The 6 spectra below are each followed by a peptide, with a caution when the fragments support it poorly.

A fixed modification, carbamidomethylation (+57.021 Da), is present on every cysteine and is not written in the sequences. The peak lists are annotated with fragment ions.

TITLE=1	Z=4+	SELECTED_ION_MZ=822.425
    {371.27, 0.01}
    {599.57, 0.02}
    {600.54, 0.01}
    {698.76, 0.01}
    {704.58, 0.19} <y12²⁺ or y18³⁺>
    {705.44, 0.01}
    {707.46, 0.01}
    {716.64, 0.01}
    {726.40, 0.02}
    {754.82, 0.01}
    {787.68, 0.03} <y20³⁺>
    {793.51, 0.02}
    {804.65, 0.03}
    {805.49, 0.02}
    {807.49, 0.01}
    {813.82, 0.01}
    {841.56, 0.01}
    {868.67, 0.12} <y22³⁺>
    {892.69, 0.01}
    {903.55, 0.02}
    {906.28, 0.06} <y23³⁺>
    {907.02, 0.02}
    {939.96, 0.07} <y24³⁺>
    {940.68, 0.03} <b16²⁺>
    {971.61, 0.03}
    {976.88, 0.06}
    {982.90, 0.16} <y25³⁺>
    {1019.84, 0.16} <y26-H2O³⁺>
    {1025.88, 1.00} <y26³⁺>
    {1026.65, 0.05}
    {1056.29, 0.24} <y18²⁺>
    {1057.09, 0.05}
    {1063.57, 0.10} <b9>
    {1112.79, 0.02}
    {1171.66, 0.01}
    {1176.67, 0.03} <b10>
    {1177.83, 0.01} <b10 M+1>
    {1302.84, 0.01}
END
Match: VIEQTINEK(+8.01)LPDDFQTAEFLLEHGQLDK(+8.01)
Certainty: 0.90

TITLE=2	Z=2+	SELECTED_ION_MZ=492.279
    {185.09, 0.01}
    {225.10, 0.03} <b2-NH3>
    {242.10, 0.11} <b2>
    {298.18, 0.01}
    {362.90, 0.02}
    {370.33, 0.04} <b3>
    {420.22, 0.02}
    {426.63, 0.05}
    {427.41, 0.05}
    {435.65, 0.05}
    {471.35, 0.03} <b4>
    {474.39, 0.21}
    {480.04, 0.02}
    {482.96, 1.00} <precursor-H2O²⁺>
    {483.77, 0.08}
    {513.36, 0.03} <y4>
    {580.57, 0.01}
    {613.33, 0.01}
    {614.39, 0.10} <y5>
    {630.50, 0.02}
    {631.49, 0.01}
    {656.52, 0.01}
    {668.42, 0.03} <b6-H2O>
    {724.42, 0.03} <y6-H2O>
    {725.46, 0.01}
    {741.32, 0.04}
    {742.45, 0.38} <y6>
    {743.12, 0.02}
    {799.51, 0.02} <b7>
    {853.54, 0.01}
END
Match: IQQTSQLR(+10.01)
Certainty: 0.99

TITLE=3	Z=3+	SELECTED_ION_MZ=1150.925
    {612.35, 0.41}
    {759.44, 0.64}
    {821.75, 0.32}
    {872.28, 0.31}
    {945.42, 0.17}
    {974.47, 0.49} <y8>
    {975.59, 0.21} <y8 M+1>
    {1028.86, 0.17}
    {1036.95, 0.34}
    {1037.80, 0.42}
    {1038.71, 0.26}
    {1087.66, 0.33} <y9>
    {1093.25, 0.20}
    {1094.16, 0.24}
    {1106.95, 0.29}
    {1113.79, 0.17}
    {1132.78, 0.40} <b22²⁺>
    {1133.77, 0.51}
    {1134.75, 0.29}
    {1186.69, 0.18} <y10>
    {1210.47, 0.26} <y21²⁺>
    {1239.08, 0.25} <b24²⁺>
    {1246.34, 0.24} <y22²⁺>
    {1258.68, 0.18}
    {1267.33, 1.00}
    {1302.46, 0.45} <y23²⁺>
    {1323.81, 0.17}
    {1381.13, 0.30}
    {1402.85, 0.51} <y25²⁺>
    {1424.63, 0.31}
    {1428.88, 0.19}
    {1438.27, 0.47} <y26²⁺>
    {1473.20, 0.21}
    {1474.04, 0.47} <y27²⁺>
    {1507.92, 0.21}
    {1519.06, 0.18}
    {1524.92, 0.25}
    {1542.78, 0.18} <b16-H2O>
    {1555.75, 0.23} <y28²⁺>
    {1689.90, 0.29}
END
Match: VAGNYAASLLAQTN(+0.98)ANKLGYDQVLWLDGVEQK
Certainty: 0.30
Runners-up: VAGNYAASLLAQTNANKLGYDQ(+0.98)VLWLDGVEQK, 0.20; VAGNYAASLLAQTNAN(+0.98)KLGYDQVLWLDGVEQK, 0.20; VAGNYAASLLAQ(+0.98)TNANKLGYDQVLWLDGVEQK, 0.15

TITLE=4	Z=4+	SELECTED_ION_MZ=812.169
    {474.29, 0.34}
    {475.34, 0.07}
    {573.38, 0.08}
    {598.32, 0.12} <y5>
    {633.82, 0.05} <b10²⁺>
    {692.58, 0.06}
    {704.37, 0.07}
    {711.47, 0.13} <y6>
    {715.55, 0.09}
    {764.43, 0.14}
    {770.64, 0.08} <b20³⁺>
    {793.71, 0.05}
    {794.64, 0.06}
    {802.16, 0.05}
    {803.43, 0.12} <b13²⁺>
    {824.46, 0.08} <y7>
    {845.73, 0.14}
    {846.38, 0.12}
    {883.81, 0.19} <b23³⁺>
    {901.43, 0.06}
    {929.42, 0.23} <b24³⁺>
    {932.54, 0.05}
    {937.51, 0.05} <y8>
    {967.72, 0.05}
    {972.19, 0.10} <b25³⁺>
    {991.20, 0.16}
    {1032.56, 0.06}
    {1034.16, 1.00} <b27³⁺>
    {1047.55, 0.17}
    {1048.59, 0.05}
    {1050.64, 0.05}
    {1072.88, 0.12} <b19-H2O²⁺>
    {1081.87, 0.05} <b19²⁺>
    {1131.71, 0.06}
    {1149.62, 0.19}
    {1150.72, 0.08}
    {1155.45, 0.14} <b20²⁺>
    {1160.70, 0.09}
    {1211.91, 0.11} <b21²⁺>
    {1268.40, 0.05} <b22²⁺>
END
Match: K(+8.01)LEHQDR(+10.01)IDIPELPEDAGSFLIIHQGEQ
Certainty: 0.90

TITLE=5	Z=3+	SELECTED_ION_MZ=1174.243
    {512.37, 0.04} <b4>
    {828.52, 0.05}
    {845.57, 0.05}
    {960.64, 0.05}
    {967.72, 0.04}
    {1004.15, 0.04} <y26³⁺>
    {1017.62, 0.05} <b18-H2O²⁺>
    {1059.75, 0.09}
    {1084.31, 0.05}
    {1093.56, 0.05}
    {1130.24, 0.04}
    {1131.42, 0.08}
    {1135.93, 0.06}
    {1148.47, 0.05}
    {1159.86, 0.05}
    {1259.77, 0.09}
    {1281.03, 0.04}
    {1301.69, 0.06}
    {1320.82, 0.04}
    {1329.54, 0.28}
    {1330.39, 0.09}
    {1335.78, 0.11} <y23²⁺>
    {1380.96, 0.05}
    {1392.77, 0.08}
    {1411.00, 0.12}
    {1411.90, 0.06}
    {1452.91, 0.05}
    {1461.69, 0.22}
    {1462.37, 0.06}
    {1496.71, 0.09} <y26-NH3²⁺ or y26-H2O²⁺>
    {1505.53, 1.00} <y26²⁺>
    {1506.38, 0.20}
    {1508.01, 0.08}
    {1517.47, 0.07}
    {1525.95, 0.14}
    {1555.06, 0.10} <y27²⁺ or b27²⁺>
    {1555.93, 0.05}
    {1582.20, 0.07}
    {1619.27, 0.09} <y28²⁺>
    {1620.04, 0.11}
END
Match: FK(+8.01)EVPELTDEIANELDAEANTVDEYK(+8.01)ENLR(+10.01)
Certainty: 0.60

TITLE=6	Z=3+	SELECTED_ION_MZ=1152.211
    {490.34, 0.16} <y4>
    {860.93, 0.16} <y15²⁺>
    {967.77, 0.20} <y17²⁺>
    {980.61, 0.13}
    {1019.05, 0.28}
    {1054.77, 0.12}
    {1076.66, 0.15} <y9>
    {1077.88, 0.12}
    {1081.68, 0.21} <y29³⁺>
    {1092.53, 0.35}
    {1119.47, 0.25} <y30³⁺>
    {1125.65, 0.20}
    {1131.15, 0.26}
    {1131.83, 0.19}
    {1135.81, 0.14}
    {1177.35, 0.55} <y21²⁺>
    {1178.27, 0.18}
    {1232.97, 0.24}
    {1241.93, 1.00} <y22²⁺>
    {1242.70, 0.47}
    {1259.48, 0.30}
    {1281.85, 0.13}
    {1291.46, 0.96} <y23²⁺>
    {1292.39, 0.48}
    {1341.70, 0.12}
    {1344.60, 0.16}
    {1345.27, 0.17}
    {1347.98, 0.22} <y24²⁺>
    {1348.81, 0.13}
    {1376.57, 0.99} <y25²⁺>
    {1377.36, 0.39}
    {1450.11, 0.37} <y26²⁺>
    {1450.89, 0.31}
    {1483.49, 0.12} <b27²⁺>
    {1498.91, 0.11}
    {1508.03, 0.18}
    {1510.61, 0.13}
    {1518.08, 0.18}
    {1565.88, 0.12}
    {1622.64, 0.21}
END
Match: VLNDDFGLVEGLM(+15.99)TTIHAYTGDQNTQDAPHR(+10.01)
Certainty: 0.90

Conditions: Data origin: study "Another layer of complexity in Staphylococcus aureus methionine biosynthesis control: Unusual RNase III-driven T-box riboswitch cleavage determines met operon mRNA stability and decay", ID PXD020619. The material is from Staphylococcus aureus subsp. aureus str. Newman. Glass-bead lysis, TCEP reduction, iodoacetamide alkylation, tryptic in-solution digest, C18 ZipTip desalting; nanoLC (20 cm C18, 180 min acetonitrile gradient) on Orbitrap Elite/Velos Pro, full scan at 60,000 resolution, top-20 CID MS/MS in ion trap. enzyme=trypsin. MS2 resolution: low (0.5 m/z tolerance).